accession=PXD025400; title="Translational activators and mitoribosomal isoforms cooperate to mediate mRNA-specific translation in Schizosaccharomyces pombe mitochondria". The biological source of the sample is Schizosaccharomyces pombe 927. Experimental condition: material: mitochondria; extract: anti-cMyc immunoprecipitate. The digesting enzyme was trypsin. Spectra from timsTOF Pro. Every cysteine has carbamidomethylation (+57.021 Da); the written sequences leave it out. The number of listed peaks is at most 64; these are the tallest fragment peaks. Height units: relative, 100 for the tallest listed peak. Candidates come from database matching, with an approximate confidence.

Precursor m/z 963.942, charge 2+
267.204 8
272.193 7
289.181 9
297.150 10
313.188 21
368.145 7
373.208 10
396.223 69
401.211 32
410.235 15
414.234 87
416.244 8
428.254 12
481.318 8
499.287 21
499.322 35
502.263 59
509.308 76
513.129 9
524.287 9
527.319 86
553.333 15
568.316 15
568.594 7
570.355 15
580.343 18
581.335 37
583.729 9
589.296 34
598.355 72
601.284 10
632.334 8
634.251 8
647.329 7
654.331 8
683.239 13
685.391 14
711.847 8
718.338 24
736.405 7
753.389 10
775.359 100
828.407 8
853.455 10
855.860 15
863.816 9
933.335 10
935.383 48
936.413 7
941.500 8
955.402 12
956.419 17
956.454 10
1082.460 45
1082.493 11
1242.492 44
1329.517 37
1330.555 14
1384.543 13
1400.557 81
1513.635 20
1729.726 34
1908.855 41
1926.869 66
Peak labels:
ion	m/z
y(3) +PER	401.21
y(4) +T	502.26
y(5) +S	589.30
y(6) +E	718.34
y(7) +G	775.36
y(8) +C	935.38
y(9) +F	1082.46
y(10) +C	1242.49
y(11) +S	1329.52
y(12) +A	1400.56
y(13) +I	1513.64
b(3) +VVN	313.19
b(4) +T	414.23
b(5) +I	527.32
b(6) +A	598.36
b(7) +S	685.39
y(15)-H2O++	855.86
b(4)-H2O	396.22
b(5)-H2O	509.31
b(6)-H2O	580.34
b(6)-NH3	581.34
a(5)	499.32
prec	1926.87
internal TIAS	373.21
internal VNTI	428.25
Likeliest peptide: VVNTIASCFCGESTPER [99%]
Modifications: only the fixed ones; Formula: C79H127N23O29S2; Theoretical neutral mass: 1925.8611 Da; Share of listed intensity explained: 72%; Backbone bonds with an ion: 12 of 16; Precursor neutral mass: 1925.869 Da